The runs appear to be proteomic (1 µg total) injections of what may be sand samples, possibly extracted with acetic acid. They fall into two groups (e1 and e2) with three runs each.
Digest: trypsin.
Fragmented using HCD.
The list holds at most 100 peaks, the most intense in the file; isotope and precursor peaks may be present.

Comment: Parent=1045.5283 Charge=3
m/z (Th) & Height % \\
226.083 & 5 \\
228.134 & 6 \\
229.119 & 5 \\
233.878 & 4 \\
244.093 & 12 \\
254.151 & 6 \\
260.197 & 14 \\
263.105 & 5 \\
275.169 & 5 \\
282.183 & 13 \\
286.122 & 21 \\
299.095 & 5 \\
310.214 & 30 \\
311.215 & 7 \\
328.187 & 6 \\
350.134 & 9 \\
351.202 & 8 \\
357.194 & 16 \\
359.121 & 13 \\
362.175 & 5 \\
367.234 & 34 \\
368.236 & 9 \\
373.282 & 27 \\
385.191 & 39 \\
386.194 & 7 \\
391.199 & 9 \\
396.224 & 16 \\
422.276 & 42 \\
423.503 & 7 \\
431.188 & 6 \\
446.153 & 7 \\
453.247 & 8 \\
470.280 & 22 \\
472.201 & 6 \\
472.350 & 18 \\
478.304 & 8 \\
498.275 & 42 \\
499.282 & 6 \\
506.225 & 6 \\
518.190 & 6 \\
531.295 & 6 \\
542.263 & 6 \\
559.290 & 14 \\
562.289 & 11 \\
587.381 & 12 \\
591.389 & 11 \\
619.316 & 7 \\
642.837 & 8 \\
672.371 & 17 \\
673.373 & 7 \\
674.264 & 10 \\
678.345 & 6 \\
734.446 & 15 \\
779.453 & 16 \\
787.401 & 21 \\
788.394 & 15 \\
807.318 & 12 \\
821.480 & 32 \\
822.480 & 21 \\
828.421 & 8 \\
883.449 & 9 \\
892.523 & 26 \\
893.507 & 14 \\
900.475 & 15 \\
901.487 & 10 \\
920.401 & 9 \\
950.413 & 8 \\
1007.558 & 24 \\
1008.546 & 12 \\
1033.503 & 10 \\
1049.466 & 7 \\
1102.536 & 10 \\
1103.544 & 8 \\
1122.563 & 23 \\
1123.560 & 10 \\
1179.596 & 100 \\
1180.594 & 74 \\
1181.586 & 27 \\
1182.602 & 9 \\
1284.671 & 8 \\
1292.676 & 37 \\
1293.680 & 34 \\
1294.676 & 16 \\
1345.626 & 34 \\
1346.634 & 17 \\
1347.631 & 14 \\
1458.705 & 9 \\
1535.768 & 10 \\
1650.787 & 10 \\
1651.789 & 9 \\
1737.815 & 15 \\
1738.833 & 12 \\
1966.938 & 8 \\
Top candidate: GMPVLPALNYLDLSDNELGDDASFDVLIK
Assignment confidence: 0.99
Modified residues: none
Molecular formula: C140H220N32O47S
Mass error: +3.2 ppm
Explained intensity: 67%
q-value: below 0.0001
Residues whose order the peaks leave open: G1-P3, P6-L8, Y10-D12, N16-E17, I28-K29
Marked peaks: 260.197: y2 | 373.282: y3 | 472.350: y4 | 587.381: y5 | 734.446: y6 | 821.480: y7 | 892.523: y8 | 1007.558: y9 | 1122.563: y10 | 1179.596: y11 | 1292.676: y12 | 1535.768: y14 | 1650.787: y15 | 1737.815: y16 | 286.122: b3 | 385.191: b4 | 498.275: b5 | 779.453: b8 | 893.507: b9 | 1284.671: b12 | 357.194: a4 | 470.280: a5 | 226.083: int(NE-H2O) | 228.134: int(LN) | 229.119: int(LD) | 244.093: int(NE) | 263.105: int(FD) | 282.183: int(LPA) | 310.214: int(PVL) | 328.187: int(DVL) | 350.134: int(SFD) | 359.121: int(DNE) | 362.175: int(FDV) | 391.199: int(LNY) | 396.224: int(PALN) | 446.153: int(SDNE) | 472.201: int(DNEL) | 478.304: int(PVLPA) | 506.225: int(NYLD) | 559.290: int(PALNY) | 591.389: int(PVLPAL) | 672.371: int(PALNYL) | 311.215: int(PVL) iso1 | 386.194: b4 iso1 | 499.282: b5 iso1 | 673.373: int(PALNYL) iso1 | 822.480: y7 iso1 | 1123.560: y10 iso1 | 1180.594: y11 iso1 | 1293.680: y12 iso1 | 1294.676: y12 iso2 | 1651.789: y15 iso1 | 1738.833: y16 iso1